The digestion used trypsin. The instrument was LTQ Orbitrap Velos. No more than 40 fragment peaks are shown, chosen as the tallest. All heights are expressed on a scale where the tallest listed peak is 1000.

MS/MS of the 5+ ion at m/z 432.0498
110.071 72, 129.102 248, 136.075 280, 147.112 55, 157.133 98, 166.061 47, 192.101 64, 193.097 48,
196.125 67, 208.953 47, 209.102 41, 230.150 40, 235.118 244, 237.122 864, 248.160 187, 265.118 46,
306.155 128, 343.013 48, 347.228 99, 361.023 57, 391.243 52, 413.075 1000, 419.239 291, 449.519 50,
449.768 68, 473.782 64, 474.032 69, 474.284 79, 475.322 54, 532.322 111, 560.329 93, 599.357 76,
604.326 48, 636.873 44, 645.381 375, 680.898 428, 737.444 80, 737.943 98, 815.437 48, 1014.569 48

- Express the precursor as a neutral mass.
  From (m/z − 1.00728) × 5 we get 2155.213 Da.

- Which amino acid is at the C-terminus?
  That is lysine (K).

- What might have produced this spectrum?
  TYPHAIIAGIDRYPLKVTK - 99%

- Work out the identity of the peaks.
  imm(H) 110.071, y1-18 129.102, imm(Y) 136.075, y1 147.112, internal HA 209.102, y2-18 230.150, internal PH 235.118, a2 237.122, y2 248.160, b2 265.118, internal PHA 306.155, y3 347.228, internal PHAI 419.239, y4 475.322, internal PHAII 532.322, y9^2 560.329, y11-17^2 636.873, y11^2 645.381, y12^2 680.898, y13^2 737.444, y13^2 13C 737.943

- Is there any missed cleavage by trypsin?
  It contains 2, located after R12 and K16.

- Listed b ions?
  b2.

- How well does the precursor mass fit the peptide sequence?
  We calculate m/z 432.0503, so the error is -1.3 ppm.

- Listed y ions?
  y1, y2, y3, y4, y9, y11, y12 and y13.